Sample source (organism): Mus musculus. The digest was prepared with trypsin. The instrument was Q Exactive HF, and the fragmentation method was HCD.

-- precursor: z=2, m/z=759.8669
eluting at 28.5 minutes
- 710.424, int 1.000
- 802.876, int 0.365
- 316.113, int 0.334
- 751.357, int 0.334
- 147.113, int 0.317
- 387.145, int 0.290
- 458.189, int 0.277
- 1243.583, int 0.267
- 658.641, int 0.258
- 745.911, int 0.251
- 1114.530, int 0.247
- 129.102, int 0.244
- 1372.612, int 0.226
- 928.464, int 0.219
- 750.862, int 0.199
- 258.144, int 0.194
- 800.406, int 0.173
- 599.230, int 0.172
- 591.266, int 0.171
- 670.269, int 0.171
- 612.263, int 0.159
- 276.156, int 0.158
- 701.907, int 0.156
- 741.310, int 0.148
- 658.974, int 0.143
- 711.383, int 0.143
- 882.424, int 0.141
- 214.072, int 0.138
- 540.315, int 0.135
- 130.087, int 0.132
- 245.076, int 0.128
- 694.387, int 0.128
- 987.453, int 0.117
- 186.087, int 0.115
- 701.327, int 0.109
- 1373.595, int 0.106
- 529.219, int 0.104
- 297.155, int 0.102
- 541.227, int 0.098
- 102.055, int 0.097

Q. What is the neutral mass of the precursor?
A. It comes to 1517.719 Da, via (m/z − 1.00728) × 2.

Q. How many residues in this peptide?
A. Number of residues: 13.

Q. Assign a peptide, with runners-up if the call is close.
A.
- GQVRMEVQGEEEK: 99%

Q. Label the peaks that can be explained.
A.
internal GEE 316.113
precursor-NH3++ 751.357
y1 147.113
b11 1243.583
b10 1114.530
y1-H2O 129.102
b12 1372.612
b8 928.464
precursor-H2O++ 750.862
y2-H2O 258.144
b7 800.406
y5 591.266
y2 276.156
y1-NH3 130.087
b2 186.087
immonium E 102.055

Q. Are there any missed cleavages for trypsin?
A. Cleavage did not occur after R4; the total is 1.